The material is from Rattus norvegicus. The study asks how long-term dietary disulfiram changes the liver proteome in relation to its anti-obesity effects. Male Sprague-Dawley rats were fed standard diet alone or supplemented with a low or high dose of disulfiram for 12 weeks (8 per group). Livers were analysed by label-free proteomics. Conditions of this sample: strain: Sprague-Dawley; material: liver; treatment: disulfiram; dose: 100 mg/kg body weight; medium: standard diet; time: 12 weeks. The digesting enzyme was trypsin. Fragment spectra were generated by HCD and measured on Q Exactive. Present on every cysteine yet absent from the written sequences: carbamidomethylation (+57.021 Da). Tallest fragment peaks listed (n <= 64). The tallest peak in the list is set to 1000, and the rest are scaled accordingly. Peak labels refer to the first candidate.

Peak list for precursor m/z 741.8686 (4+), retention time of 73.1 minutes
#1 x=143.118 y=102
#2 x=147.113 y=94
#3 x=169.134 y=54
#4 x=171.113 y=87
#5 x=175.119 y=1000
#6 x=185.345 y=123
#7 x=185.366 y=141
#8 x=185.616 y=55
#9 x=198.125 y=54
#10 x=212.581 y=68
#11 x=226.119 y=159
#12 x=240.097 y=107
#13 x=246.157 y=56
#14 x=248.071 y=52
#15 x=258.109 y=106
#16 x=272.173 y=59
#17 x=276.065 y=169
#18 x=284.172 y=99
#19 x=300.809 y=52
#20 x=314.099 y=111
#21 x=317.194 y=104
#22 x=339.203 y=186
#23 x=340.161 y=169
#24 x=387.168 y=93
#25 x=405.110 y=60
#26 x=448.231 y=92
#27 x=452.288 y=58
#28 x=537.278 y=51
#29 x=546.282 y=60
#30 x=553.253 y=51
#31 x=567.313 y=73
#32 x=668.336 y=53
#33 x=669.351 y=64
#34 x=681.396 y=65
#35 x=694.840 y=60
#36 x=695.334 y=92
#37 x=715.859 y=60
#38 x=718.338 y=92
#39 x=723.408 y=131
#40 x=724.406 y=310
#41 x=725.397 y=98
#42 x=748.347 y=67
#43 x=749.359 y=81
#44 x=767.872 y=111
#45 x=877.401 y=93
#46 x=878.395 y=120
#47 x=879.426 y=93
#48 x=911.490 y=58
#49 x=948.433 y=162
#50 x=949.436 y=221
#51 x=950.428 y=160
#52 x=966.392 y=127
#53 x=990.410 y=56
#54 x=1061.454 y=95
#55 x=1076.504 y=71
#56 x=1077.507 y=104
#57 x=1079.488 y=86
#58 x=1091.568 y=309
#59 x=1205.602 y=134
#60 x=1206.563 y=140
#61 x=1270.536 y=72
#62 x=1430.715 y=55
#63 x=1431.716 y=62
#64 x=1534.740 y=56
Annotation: y1 = 147.11, y2 = 284.17, y9 = 1091.57, y9++ = 546.28, y10 = 1205.60, y12 = 1430.72, y12++ = 715.86, b13++ = 668.34, b15 = 1534.74, b15++ = 767.87, y9-H2O++ = 537.28, b14-H2O++ = 694.84, b14-NH3++ = 695.33, a2 = 169.13, y12 isotope = 1431.72
Rank 1: VPGNFHVSTHSATAQPQNPDMTHIIHK (possible)